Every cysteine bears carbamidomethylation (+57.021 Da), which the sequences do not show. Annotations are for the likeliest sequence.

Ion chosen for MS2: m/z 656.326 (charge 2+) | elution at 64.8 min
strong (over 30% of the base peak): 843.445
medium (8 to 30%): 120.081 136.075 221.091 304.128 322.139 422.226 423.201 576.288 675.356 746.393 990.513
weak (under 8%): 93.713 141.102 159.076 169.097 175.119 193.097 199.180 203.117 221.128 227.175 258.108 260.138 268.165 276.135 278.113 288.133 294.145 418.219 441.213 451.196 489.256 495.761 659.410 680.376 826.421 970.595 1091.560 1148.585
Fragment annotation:
| m/z | ion |
|---|---|
| 175.119 | y1 +R |
| 418.219 | y3 +GW |
| 489.256 | y4 +A |
| 576.288 | y5 +S |
| 675.356 | y6 +V |
| 746.393 | y7 +A |
| 843.445 | y8 +P |
| 422.226 | y8++ |
| 990.513 | y9 +F |
| 495.761 | y9++ |
| 1091.560 | y10 +T |
| 1148.585 | y11 +G |
| 221.091 | b2 +YG |
| 322.139 | b3 +T |
| 826.421 | y8-NH3 |
| 304.128 | b3-H2O |
| 451.196 | b4-H2O |
| 193.097 | a2 |
| 294.145 | a3 |
| 141.102 | internal PA-CO |
| 159.076 | internal GT |
| 169.097 | internal PA |
| 268.165 | internal PAV |
| 120.081 | immonium F |
| 136.075 | immonium Y |
Likeliest peptide: YGTFPAVSAGWR 99%
Modifications: none
Molecular formula: C62H86N16O16
Calculated monoisotopic mass: 1310.6408 Da
Explained intensity: 82%
Bonds covered: 10 of 11
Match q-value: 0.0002
Source protein: TonB-dependent outer membrane receptor (PBR_2400, D8DUK7)
Stretches of unproven order: G10-W11

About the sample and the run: In terms of species, the sample is from Segatella baroniae B14. Sample details: strain: B14; material: cells; medium: M2-B. Digested with trypsin. Spectra were recorded on Q Exactive HF using HCD fragmentation.